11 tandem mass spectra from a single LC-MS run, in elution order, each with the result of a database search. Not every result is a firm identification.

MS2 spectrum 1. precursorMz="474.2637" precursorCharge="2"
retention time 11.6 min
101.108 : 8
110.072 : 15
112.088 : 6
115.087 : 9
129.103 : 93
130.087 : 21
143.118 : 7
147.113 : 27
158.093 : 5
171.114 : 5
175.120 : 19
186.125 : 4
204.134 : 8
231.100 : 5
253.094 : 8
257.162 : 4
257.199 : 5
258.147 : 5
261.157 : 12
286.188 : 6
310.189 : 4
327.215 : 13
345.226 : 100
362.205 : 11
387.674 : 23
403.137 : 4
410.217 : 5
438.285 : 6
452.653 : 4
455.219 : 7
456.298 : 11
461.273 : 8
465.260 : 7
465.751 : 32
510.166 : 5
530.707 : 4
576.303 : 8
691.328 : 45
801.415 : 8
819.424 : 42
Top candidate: KKDDVTGGK
Match confidence: high, 99%
Identified fragments:
101.108 : 8 a1
110.072 : 15 ?
112.088 : 6 ?
115.087 : 9 ?
129.103 : 93 y1-H2O
130.087 : 21 y1-NH3
143.118 : 7 ?
147.113 : 27 y1
158.093 : 5 ?
171.114 : 5 ?
175.120 : 19 ?
186.125 : 4 y2-H2O
204.134 : 8 y2
231.100 : 5 ?
253.094 : 8 ?
257.162 : 4 ?
257.199 : 5 b2
258.147 : 5 int. VTG
261.157 : 12 y3
286.188 : 6 ?
310.189 : 4 ?
327.215 : 13 ?
345.226 : 100 ?
362.205 : 11 y4
387.674 : 23 ?
403.137 : 4 ?
410.217 : 5 y8 2+
438.285 : 6 ?
452.653 : 4 ?
455.219 : 7 ?
456.298 : 11 ?
461.273 : 8 y5
465.260 : 7 precursor-H2O 2+
465.751 : 32 precursor-NH3 2+
510.166 : 5 ?
530.707 : 4 ?
576.303 : 8 y6
691.328 : 45 y7
801.415 : 8 b8
819.424 : 42 y8

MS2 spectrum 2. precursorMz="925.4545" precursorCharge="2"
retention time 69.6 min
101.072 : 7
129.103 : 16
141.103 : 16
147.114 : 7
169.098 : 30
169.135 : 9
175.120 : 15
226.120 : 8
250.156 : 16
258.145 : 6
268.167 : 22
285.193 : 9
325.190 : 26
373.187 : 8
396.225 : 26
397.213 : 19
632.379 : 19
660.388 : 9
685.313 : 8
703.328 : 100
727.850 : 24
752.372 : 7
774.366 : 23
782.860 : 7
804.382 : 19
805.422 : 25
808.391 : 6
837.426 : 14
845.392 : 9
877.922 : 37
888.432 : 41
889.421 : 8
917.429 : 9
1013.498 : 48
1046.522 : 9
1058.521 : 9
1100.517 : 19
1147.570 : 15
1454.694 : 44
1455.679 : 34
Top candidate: APVQPQ[+0.9840]QSPAAAPGGTDEK
Match confidence: low, 60%
Other contenders: APVQPQQ[+0.9840]SPAAAPGGTDEK, low, 40%
The fragments leave the site open.
Identified fragments, assuming the first:
101.072 : 7 Imm-Q
129.103 : 16 y1-H2O
141.103 : 16 a2
147.114 : 7 y1
169.098 : 30 b2
169.135 : 9 ?
175.120 : 15 ?
226.120 : 8 int. QP
250.156 : 16 b3-H2O
258.145 : 6 y2-H2O
268.167 : 22 b3
285.193 : 9 ?
325.190 : 26 int. PVQ
373.187 : 8 ?
396.225 : 26 b4
397.213 : 19 ?
632.379 : 19 ?
660.388 : 9 ?
685.313 : 8 y7-H2O
703.328 : 100 y7
727.850 : 24 y15 2+
752.372 : 7 ?
774.366 : 23 y8
782.860 : 7 y16-H2O 2+
804.382 : 19 ?
805.422 : 25 ?
808.391 : 6 ?
837.426 : 14 b8
845.392 : 9 y9
877.922 : 37 ?
888.432 : 41 ?
889.421 : 8 ?
917.429 : 9 b9-NH3
1013.498 : 48 y11
1046.522 : 9 ?
1058.521 : 9 b11-H2O
1100.517 : 19 y12
1147.570 : 15 b12
1454.694 : 44 y15
1455.679 : 34 ?

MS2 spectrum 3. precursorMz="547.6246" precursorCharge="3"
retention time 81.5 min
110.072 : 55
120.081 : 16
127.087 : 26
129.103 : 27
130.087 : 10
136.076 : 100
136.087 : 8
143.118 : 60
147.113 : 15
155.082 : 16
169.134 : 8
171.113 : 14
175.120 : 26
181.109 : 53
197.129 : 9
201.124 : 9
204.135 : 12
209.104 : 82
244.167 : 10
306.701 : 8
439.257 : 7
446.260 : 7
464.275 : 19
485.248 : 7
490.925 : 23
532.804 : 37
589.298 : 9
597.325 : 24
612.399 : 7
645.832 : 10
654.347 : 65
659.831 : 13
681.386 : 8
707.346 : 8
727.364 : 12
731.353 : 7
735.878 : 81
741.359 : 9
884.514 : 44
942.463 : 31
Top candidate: GLYNEHTVDRAPLR
Match confidence: high, 99%
Identified fragments:
110.072 : 55 Imm-H
120.081 : 16 ?
127.087 : 26 ?
129.103 : 27 ?
130.087 : 10 ?
136.076 : 100 Imm-Y
136.087 : 8 ?
143.118 : 60 a2
147.113 : 15 ?
155.082 : 16 ?
169.134 : 8 ?
171.113 : 14 b2
175.120 : 26 y1
181.109 : 53 ?
197.129 : 9 ?
201.124 : 9 int. TV
204.135 : 12 ?
209.104 : 82 ?
244.167 : 10 ?
306.701 : 8 y5 2+
439.257 : 7 ?
446.260 : 7 ?
464.275 : 19 y8 2+
485.248 : 7 ?
490.925 : 23 y12 3+
532.804 : 37 y9 2+
589.298 : 9 ?
597.325 : 24 y10 2+
612.399 : 7 y5
645.832 : 10 y11-NH3 2+
654.347 : 65 y11 2+
659.831 : 13 ?
681.386 : 8 ?
707.346 : 8 ?
727.364 : 12 y12-NH3 2+
731.353 : 7 ?
735.878 : 81 y12 2+
741.359 : 9 ?
884.514 : 44 ?
942.463 : 31 ?

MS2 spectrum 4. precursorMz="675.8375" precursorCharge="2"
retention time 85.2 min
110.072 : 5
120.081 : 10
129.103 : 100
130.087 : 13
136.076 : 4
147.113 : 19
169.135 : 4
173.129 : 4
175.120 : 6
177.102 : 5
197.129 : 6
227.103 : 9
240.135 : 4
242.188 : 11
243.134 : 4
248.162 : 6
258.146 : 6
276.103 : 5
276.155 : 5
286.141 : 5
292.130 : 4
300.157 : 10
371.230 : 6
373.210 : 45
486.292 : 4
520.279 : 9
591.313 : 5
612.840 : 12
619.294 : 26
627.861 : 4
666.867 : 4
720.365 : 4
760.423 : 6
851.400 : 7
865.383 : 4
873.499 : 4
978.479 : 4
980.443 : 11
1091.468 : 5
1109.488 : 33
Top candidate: IKEEMEAFPEK
Match confidence: high, 99%
Identified fragments:
110.072 : 5 ?
120.081 : 10 Imm-F
129.103 : 100 y1-H2O
130.087 : 13 y1-NH3
136.076 : 4 ?
147.113 : 19 y1
169.135 : 4 ?
173.129 : 4 ?
175.120 : 6 ?
177.102 : 5 ?
197.129 : 6 ?
227.103 : 9 int. PE
240.135 : 4 ?
242.188 : 11 b2
243.134 : 4 ?
248.162 : 6 ?
258.146 : 6 y2-H2O
276.103 : 5 ?
276.155 : 5 y2
286.141 : 5 ?
292.130 : 4 ?
300.157 : 10 ?
371.230 : 6 b3
373.210 : 45 y3
486.292 : 4 ?
520.279 : 9 y4
591.313 : 5 y5
612.840 : 12 ?
619.294 : 26 y10 2+
627.861 : 4 ?
666.867 : 4 ?
720.365 : 4 y6
760.423 : 6 ?
851.400 : 7 y7
865.383 : 4 ?
873.499 : 4 ?
978.479 : 4 ?
980.443 : 11 y8
1091.468 : 5 y9-H2O
1109.488 : 33 y9

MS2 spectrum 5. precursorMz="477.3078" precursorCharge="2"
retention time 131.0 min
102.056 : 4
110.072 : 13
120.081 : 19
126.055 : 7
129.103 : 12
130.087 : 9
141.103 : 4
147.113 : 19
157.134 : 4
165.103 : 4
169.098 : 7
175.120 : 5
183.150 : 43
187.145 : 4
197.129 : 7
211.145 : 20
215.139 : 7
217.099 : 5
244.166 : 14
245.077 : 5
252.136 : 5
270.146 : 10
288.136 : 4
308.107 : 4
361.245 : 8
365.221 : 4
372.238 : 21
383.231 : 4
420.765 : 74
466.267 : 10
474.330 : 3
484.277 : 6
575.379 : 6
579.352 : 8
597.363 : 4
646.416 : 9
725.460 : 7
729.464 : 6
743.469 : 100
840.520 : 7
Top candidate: LPPATLTLK
Match confidence: high, 99%
Identified fragments:
102.056 : 4 ?
110.072 : 13 ?
120.081 : 19 ?
126.055 : 7 ?
129.103 : 12 y1-H2O
130.087 : 9 y1-NH3
141.103 : 4 int. PA-CO
147.113 : 19 y1
157.134 : 4 ?
165.103 : 4 ?
169.098 : 7 int. PA
175.120 : 5 ?
183.150 : 43 a2
187.145 : 4 int. TL-CO
197.129 : 7 int. TL-H2O
211.145 : 20 b2
215.139 : 7 int. TL
217.099 : 5 ?
244.166 : 14 ?
245.077 : 5 ?
252.136 : 5 int. PAT-H2O
270.146 : 10 int. PAT
288.136 : 4 ?
308.107 : 4 ?
361.245 : 8 y3
365.221 : 4 ?
372.238 : 21 y7 2+
383.231 : 4 int. PATL
420.765 : 74 y8 2+
466.267 : 10 ?
474.330 : 3 y4
484.277 : 6 int. PATLT
575.379 : 6 y5
579.352 : 8 ?
597.363 : 4 int. PATLTL
646.416 : 9 y6
725.460 : 7 y7-H2O
729.464 : 6 ?
743.469 : 100 y7
840.520 : 7 y8

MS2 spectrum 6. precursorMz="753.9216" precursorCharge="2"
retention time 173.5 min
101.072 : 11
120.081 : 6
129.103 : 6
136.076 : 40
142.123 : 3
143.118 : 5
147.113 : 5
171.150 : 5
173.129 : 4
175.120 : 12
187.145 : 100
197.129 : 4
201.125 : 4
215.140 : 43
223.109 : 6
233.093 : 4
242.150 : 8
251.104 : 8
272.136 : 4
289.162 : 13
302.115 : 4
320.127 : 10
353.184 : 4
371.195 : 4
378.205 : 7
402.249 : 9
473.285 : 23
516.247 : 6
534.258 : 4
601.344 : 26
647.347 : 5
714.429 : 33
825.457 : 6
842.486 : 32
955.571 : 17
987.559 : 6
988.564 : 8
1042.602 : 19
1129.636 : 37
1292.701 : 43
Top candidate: TIYSSLQLQALNR
Match confidence: high, 99%
Identified fragments:
101.072 : 11 Imm-Q
120.081 : 6 ?
129.103 : 6 ?
136.076 : 40 Imm-Y
142.123 : 3 ?
143.118 : 5 ?
147.113 : 5 ?
171.150 : 5 ?
173.129 : 4 int. SL-CO
175.120 : 12 y1
187.145 : 100 a2
197.129 : 4 b2-H2O
201.125 : 4 int. SL
215.140 : 43 b2
223.109 : 6 int. YS-CO
233.093 : 4 int. YS-H2O
242.150 : 8 int. LQ
251.104 : 8 int. YS
272.136 : 4 y2-NH3
289.162 : 13 y2
302.115 : 4 ?
320.127 : 10 ?
353.184 : 4 ?
371.195 : 4 ?
378.205 : 7 b3
402.249 : 9 y3
473.285 : 23 y4
516.247 : 6 ?
534.258 : 4 b5-H2O
601.344 : 26 y5
647.347 : 5 b6-H2O
714.429 : 33 y6
825.457 : 6 y7-NH3
842.486 : 32 y7
955.571 : 17 y8
987.559 : 6 ?
988.564 : 8 ?
1042.602 : 19 y9
1129.636 : 37 y10
1292.701 : 43 y11

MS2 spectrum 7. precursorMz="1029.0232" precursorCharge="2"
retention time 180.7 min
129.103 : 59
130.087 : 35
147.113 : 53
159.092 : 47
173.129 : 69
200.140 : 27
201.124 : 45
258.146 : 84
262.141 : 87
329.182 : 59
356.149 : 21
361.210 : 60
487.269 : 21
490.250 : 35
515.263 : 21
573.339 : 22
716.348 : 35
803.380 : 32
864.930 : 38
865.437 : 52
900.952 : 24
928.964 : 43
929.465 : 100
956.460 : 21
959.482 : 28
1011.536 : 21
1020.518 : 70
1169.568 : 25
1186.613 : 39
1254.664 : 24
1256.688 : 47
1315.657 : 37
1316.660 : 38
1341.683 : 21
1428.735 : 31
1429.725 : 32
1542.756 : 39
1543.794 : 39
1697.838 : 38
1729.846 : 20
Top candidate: SLGAWNLENLRSPEEVDK
Match confidence: high, 99%
Identified fragments:
129.103 : 59 y1-H2O
130.087 : 35 y1-NH3
147.113 : 53 y1
159.092 : 47 Imm-W
173.129 : 69 a2
200.140 : 27 ?
201.124 : 45 b2
258.146 : 84 b3
262.141 : 87 y2
329.182 : 59 b4
356.149 : 21 int. PEE
361.210 : 60 y3
487.269 : 21 a5
490.250 : 35 y4
515.263 : 21 b5
573.339 : 22 ?
716.348 : 35 y6
803.380 : 32 y7
864.930 : 38 y14 2+
865.437 : 52 y14 2+ iso1
900.952 : 24 ?
928.964 : 43 y16 2+
929.465 : 100 ?
956.460 : 21 ?
959.482 : 28 y8
1011.536 : 21 ?
1020.518 : 70 precursor-NH3 2+
1169.568 : 25 ?
1186.613 : 39 y10
1254.664 : 24 b11
1256.688 : 47 ?
1315.657 : 37 y11
1316.660 : 38 y11 iso1
1341.683 : 21 b12
1428.735 : 31 y12
1429.725 : 32 ?
1542.756 : 39 ?
1543.794 : 39 ?
1697.838 : 38 ?
1729.846 : 20 ?

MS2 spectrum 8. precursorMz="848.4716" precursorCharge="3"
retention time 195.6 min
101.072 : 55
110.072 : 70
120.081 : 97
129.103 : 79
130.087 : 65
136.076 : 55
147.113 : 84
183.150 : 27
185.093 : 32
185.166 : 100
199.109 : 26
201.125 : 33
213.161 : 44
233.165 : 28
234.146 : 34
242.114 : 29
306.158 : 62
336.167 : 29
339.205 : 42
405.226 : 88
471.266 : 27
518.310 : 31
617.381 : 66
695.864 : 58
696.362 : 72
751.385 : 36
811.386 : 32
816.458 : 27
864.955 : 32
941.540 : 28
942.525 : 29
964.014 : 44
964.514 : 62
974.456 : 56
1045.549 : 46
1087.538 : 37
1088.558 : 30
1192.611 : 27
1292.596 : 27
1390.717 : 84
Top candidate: IVPAHVPTPIQPTFGGATHSAFGLK
Match confidence: fairly high, 90%
Identified fragments:
101.072 : 55 Imm-Q
110.072 : 70 Imm-H
120.081 : 97 Imm-F
129.103 : 79 y1-H2O
130.087 : 65 y1-NH3
136.076 : 55 ?
147.113 : 84 y1
183.150 : 27 ?
185.093 : 32 ?
185.166 : 100 a2
199.109 : 26 int. PT
201.125 : 33 ?
213.161 : 44 b2
233.165 : 28 ?
234.146 : 34 ?
242.114 : 29 ?
306.158 : 62 int. PAH
336.167 : 29 ?
339.205 : 42 int. PIQ
405.226 : 88 int. VPAH
471.266 : 27 ?
518.310 : 31 b5
617.381 : 66 b6
695.864 : 58 y14 2+
696.362 : 72 y14 2+ iso1
751.385 : 36 y15-NH3 2+
811.386 : 32 ?
816.458 : 27 ?
864.955 : 32 y17 2+
941.540 : 28 ?
942.525 : 29 ?
964.014 : 44 y19 2+
964.514 : 62 y19 2+ iso1
974.456 : 56 ?
1045.549 : 46 y11
1087.538 : 37 ?
1088.558 : 30 ?
1192.611 : 27 y12
1292.596 : 27 ?
1390.717 : 84 y14

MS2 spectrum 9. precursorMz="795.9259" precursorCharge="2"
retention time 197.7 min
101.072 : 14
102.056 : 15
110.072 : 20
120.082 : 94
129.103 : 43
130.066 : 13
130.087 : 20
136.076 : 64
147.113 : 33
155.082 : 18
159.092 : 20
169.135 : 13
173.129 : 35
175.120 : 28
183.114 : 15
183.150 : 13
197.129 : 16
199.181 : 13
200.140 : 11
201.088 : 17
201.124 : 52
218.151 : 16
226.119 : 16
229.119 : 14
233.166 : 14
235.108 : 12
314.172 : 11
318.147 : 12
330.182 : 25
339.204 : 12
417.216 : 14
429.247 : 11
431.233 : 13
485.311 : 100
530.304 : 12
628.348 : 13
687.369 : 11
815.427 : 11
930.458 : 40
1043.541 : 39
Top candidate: VTFSLLDQSDPGLAK
Match confidence: high, 99%
Identified fragments:
101.072 : 14 Imm-Q
102.056 : 15 ?
110.072 : 20 ?
120.082 : 94 Imm-F
129.103 : 43 y1-H2O
130.066 : 13 ?
130.087 : 20 y1-NH3
136.076 : 64 ?
147.113 : 33 y1
155.082 : 18 int. PG
159.092 : 20 ?
169.135 : 13 ?
173.129 : 35 a2
175.120 : 28 ?
183.114 : 15 b2-H2O
183.150 : 13 ?
197.129 : 16 ?
199.181 : 13 ?
200.140 : 11 y2-H2O
201.088 : 17 ?
201.124 : 52 b2
218.151 : 16 y2
226.119 : 16 ?
229.119 : 14 int. LD
233.166 : 14 ?
235.108 : 12 int. FS
314.172 : 11 ?
318.147 : 12 ?
330.182 : 25 b3-H2O
339.204 : 12 int. PGLA
417.216 : 14 b4-H2O
429.247 : 11 ?
431.233 : 13 ?
485.311 : 100 y5
530.304 : 12 b5-H2O
628.348 : 13 ?
687.369 : 11 y7
815.427 : 11 y8
930.458 : 40 y9
1043.541 : 39 y10

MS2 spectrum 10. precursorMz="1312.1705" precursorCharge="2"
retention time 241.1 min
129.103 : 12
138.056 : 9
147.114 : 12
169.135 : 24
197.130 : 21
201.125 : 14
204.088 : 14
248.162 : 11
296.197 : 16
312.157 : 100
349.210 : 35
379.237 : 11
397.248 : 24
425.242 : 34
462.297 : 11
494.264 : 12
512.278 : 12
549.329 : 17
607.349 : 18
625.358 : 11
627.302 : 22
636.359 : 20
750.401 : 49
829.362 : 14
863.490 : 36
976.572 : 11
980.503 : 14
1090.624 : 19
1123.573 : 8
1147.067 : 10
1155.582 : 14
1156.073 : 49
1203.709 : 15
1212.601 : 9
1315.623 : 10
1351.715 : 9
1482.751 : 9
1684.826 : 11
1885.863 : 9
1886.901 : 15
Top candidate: ISIPVDISDSDM[+15.9949]MLNIINSSITTK
Match confidence: low, 55%
Other contenders: ISIPVDISDSDMM[+15.9949]LNIINSSITTK, low, 45%
The fragments leave the site open.
Identified fragments, assuming the first:
129.103 : 12 y1-H2O
138.056 : 9 ?
147.114 : 12 y1
169.135 : 24 int. PV-CO
197.130 : 21 int. PV
201.125 : 14 b2
204.088 : 14 ?
248.162 : 11 y2
296.197 : 16 b3-H2O
312.157 : 100 int. PVD
349.210 : 35 y3
379.237 : 11 ?
397.248 : 24 int. SIPV
425.242 : 34 int. IPVD
462.297 : 11 y4
494.264 : 12 ?
512.278 : 12 int. PVDIS
549.329 : 17 y5
607.349 : 18 b6-H2O
625.358 : 11 b6
627.302 : 22 int. PVDISD
636.359 : 20 y6
750.401 : 49 y7
829.362 : 14 ?
863.490 : 36 y8
976.572 : 11 y9
980.503 : 14 ?
1090.624 : 19 y10
1123.573 : 8 y21-CH4SO 2+
1147.067 : 10 y21-NH3 2+
1155.582 : 14 y21 2+
1156.073 : 49 ?
1203.709 : 15 y11
1212.601 : 9 ?
1315.623 : 10 ?
1351.715 : 9 ?
1482.751 : 9 ?
1684.826 : 11 ?
1885.863 : 9 ?
1886.901 : 15 ?

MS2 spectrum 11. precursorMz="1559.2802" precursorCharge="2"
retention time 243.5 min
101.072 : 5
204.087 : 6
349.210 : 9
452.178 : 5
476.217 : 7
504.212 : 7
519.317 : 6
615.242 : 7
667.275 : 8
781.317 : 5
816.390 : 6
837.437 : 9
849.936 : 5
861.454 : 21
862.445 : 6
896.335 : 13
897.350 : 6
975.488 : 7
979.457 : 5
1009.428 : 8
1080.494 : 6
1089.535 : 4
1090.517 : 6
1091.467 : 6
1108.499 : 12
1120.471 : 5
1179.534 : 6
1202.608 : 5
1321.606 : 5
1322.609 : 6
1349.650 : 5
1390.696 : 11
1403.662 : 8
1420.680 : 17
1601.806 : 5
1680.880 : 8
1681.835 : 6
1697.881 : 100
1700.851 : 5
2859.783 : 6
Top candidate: AIQPDAGYYNDLVPPIGMLNNPMNAVTTK
Match confidence: fairly high, 90%
Identified fragments:
101.072 : 5 Imm-Q
204.087 : 6 ?
349.210 : 9 y3
452.178 : 5 ?
476.217 : 7 ?
504.212 : 7 int. PDAGY
519.317 : 6 y5
615.242 : 7 ?
667.275 : 8 int. PDAGYY
781.317 : 5 ?
816.390 : 6 b8
837.437 : 9 ?
849.936 : 5 ?
861.454 : 21 y8
862.445 : 6 ?
896.335 : 13 ?
897.350 : 6 ?
975.488 : 7 y9
979.457 : 5 b9
1009.428 : 8 ?
1080.494 : 6 ?
1089.535 : 4 y10
1090.517 : 6 ?
1091.467 : 6 ?
1108.499 : 12 ?
1120.471 : 5 ?
1179.534 : 6 ?
1202.608 : 5 y11
1321.606 : 5 b12
1322.609 : 6 b12 iso1
1349.650 : 5 ?
1390.696 : 11 y13
1403.662 : 8 b13-NH3
1420.680 : 17 b13
1601.806 : 5 ?
1680.880 : 8 ?
1681.835 : 6 ?
1697.881 : 100 y16
1700.851 : 5 ?
2859.783 : 6 ?

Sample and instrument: Sample source (organism): Homo sapiens. Conditions of this sample: material: cell line; strain: A2780. Enzymatic digestion was performed using trypsin. Which fragmentation method? HCD.